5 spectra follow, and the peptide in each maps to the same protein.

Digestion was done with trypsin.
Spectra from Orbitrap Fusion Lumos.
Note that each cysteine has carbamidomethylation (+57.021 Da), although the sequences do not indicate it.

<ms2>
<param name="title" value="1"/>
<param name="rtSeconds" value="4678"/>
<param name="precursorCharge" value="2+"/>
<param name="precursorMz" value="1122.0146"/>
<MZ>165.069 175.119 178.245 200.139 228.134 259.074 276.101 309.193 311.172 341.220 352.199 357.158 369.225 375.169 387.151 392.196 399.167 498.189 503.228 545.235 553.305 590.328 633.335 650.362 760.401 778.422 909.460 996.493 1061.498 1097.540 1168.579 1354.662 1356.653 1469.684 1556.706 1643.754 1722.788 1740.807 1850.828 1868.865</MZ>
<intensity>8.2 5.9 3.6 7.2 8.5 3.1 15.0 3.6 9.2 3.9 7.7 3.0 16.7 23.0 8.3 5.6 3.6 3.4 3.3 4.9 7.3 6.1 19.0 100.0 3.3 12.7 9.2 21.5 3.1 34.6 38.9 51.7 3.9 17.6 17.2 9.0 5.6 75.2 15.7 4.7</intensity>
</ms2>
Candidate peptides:
  NLM[Oxidation]QPSSDWATSMQPPSPPR, 0.99
Annotation: y(1) = 175.119, a(2) = 200.139, b(2) = 228.134, int M[Oxidation]Q = 276.101, b(3)-CH4SO = 311.172, y(3)-NH3 = 352.199, b(3)-H2O = 357.158, y(3) = 369.225, b(3) = 375.169, int PSSD = 387.151, b(4) = 503.228, y(5) = 553.305, y(6)-NH3 = 633.335, y(6) = 650.362, y(7) = 778.422, y(8) = 909.460, y(9) = 996.493, y(10) = 1097.540, y(11) = 1168.579, y(12) = 1354.662, y(13) = 1469.684, y(14) = 1556.706, y(15) = 1643.754, y(16)-H2O = 1722.788, y(16) = 1740.807, y(17) = 1868.865

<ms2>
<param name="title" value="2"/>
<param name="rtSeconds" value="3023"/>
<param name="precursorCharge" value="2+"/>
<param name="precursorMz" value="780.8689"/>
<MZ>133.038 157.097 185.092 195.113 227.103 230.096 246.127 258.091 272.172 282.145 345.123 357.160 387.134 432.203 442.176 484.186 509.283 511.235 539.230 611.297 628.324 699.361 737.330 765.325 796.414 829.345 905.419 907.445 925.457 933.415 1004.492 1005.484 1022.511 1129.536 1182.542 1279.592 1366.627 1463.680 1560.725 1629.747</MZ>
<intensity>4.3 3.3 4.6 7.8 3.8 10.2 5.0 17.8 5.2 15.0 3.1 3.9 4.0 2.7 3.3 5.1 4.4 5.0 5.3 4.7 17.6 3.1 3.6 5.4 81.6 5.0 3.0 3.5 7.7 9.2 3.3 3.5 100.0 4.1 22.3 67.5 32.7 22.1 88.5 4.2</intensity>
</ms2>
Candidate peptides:
  PPSPCPEPAPVCPR, 0.99
Annotation: int PS-CO = 157.097, int PS = 185.092, b(2) = 195.113, int PE = 227.103, int PC-CO = 230.096, int PC = 258.091, y(2) = 272.172, b(3) = 282.145, int SPC = 345.123, int PVC = 357.160, int CPE = 387.134, y(3) = 432.203, int PSPC = 442.176, int PCPE = 484.186, a(5) = 511.235, b(5) = 539.230, y(5)-NH3 = 611.297, y(5) = 628.324, y(6) = 699.361, a(7) = 737.330, b(7) = 765.325, y(7) = 796.414, a(9) = 905.419, y(8)-H2O = 907.445, y(8) = 925.457, b(9) = 933.415, y(9)-H2O = 1004.492, y(9)-NH3 = 1005.484, y(9) = 1022.511, b(11) = 1129.536, y(10) = 1182.542, y(11) = 1279.592, y(12) = 1366.627, y(13) = 1463.680, prec = 1560.725

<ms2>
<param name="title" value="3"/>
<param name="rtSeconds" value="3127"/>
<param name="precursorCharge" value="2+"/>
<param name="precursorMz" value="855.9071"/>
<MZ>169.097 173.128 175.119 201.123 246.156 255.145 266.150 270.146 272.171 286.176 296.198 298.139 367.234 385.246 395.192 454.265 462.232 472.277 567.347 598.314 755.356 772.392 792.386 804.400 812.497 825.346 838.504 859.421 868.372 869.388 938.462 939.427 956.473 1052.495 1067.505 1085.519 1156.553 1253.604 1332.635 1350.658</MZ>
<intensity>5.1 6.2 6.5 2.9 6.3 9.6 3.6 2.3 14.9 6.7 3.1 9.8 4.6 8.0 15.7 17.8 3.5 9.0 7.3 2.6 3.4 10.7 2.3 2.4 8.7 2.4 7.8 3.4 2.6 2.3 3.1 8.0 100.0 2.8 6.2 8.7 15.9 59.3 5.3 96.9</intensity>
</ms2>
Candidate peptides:
  TVCPPAEPSPNVSEAR, 0.99
Annotation: int PA = 169.097, a(2) = 173.128, y(1) = 175.119, b(2) = 201.123, y(2) = 246.156, int PPA = 266.150, int PAE = 298.139, int PPAE = 395.192, y(4) = 462.232, y(7)-NH3 = 755.356, y(7) = 772.392, y(8) = 859.421, y(9)-H2O = 938.462, b(9) = 939.427, y(9) = 956.473, y(10)-H2O = 1067.505, y(10) = 1085.519, y(11) = 1156.553, y(12) = 1253.604, y(13)-H2O = 1332.635, y(13) = 1350.658

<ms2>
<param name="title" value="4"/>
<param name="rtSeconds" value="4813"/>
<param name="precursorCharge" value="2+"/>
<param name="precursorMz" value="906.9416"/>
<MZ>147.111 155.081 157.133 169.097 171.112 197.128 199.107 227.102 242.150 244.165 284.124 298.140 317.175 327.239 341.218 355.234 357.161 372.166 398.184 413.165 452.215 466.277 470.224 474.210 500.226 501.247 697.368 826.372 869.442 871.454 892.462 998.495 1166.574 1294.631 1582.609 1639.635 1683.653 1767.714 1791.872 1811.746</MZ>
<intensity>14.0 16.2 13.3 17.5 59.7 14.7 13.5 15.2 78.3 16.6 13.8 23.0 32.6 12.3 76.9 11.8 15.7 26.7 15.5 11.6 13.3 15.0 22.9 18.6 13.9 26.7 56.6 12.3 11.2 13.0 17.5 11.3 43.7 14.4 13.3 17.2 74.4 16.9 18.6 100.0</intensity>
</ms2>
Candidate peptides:
  AGWGFGAPAETAPVCPPK, 0.99
Annotation: y(1) = 147.111, y(2) = 244.165, int PAE = 298.140, y(3) = 341.218, int PVC = 357.161, b(4) = 372.166, int PAETA = 470.224, y(4) = 501.247, y(6) = 697.368, y(8) = 869.442, y(9) = 998.495, y(11) = 1166.574, y(13) = 1294.631

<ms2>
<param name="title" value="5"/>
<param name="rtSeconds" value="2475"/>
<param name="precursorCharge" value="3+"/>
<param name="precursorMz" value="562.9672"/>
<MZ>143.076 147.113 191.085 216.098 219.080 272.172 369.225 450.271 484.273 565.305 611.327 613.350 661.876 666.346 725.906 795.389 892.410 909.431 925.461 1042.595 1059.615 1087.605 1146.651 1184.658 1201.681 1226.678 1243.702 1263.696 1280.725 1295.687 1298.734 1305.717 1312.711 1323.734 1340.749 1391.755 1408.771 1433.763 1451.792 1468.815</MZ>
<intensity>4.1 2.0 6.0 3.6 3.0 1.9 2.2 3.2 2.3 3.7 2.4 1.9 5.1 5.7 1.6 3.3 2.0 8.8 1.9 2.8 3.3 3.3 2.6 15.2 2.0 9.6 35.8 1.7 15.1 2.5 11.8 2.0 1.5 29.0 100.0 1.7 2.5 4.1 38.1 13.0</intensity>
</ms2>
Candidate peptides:
  SMQPPSPPRPSRPPR, 0.99
Annotation: a(2) = 191.085, b(2) = 219.080, y(2) = 272.172, y(3) = 369.225, y(11)-H2O 2+ = 613.350, y(12)-H2O 2+ = 661.876, y(13)-H2O 2+ = 725.906, y(9)-NH3 = 1042.595, y(9) = 1059.615, y(10) = 1146.651, y(11)-NH3 = 1226.678, y(11) = 1243.702, y(12)-NH3 = 1323.734, y(12) = 1340.749, y(13)-NH3 = 1451.792, y(13) = 1468.815

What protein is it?
Uncharacterized protein (g.33576, A0A1B6GL70, Cuerna arida).

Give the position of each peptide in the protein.
AGWGFGAPAETAPVCPPK (27-44), NLMQPSSDWATSMQPPSPPR (197-216), SMQPPSPPRPSRPPR (208-222), TVCPPAEPSPNVSEAR (231-246), PPSPCPEPAPVCPR (424-437).

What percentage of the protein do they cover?
The protein has 478 residues and they cover 74 of them (15%).